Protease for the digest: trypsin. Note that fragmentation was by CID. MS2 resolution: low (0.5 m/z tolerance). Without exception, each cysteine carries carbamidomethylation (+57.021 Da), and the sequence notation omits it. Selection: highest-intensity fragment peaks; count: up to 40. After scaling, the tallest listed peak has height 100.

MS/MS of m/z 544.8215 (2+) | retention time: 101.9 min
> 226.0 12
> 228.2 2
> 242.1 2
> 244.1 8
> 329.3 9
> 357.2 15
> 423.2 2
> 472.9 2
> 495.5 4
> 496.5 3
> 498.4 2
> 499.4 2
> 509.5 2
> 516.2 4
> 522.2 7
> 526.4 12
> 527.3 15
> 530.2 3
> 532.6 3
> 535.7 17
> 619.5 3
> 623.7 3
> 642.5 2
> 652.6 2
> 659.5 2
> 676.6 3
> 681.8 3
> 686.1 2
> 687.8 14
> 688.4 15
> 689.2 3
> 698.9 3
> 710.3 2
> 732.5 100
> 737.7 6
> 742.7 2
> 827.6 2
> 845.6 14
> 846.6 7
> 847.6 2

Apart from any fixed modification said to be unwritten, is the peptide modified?
No, nothing to report.

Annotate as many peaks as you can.
226.0	b3-18
329.3	a4
357.2	b4
423.2	y7^2+
472.9	y8^2+
522.2	y4
535.7	parent-18^2+
732.5	y6
845.6	y7
846.6	y7 iso1

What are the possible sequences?
1. GSVIPLFIDK | 0.99